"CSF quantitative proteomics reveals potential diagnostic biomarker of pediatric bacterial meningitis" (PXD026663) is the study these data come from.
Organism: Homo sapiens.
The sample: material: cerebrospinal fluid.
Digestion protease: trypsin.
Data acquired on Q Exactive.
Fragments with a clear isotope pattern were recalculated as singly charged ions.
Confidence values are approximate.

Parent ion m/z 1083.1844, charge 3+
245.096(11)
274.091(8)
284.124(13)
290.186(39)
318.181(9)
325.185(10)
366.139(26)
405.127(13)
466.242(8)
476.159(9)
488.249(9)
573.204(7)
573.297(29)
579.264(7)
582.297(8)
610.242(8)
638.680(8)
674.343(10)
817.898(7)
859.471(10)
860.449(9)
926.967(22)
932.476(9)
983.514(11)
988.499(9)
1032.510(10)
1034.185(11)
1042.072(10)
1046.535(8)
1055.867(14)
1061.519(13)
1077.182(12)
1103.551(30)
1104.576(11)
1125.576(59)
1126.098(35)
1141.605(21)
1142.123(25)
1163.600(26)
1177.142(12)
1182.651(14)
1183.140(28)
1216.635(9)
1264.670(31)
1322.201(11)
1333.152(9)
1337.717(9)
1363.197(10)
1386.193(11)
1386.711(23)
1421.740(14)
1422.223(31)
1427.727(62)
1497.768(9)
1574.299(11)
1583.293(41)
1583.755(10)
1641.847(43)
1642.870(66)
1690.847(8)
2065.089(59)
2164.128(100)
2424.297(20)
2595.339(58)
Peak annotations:
| m/z | ion |
|---|---|
| 245.096 | b2 |
| 405.127 | b3 |
| 476.159 | b4 |
| 573.297 | y5 |
| 674.343 | y6 |
| 860.449 | y7 |
| 1077.182 | prec-H2O+++ |
| 1183.140 | y20++ |
| 1264.670 | y21++ |
| 1322.201 | y22++ |
| 1386.711 | y23++ |
| 1422.223 | y24++ |
Candidates, best first:
* MP(ox)C(cam)AEDYLSVVLNQLC(cam)VLHEK(cm)TPVSDR (very low)
* M(ox)PC(cam)AEDYLSVVLNQLC(cam)VLHEK(cm)TPVSDR (very low)
The site of the modification is ambiguous.